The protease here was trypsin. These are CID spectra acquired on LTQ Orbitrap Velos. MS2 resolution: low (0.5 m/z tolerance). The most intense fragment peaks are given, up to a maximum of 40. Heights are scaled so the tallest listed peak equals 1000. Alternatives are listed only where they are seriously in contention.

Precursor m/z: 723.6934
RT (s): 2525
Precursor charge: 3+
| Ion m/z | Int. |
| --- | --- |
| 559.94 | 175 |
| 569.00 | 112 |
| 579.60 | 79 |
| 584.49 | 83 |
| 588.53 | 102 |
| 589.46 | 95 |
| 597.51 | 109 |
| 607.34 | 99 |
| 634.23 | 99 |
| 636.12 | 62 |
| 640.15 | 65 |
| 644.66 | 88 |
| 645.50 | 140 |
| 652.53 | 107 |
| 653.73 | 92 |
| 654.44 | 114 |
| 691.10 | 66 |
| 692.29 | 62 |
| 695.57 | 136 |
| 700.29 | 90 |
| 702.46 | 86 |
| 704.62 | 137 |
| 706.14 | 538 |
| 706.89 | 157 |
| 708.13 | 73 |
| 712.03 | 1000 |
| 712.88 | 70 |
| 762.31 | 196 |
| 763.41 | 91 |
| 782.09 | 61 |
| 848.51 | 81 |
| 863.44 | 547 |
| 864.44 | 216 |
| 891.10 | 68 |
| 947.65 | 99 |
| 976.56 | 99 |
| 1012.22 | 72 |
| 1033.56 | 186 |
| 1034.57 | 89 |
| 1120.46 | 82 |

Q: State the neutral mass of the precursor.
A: The neutral mass is 2168.058 Da, from (m/z − 1.00728) × 3.

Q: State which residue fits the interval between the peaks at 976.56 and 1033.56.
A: Observed 57.00, residue mass 57.02, matched to glycine (G).

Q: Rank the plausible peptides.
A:
  EQHIVIQSNSGLTDEEIEK	confident

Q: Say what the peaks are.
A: 762.31 y6, 863.44 y7, 976.56 y8, 1033.56 y9, 1120.46 y10, 782.09 y14++, 607.34 b5, 848.51 b7, 569.00 b10++, 597.51 b11++, 704.62 b13++, 891.10 b16++, 652.53 y12-H2O++, 702.46 b6-H2O, 559.94 b10-H2O++, 588.53 b11-H2O++, 695.57 b13-H2O++, 947.65 b17++ or y17-H2O++, 763.41 y6 iso1, 864.44 y7 iso1, 1034.57 y9 iso1

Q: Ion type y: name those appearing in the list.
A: y6, y7, y8, y9, y10 and y14.

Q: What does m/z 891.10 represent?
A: m/z 891.10 = b16++; the first 16 residues (EQHIVIQSNSGLTDEE), charge 2+.

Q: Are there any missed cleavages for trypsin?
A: No missed cleavages.

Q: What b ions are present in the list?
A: b5, b7, b10, b11, b13 and b16.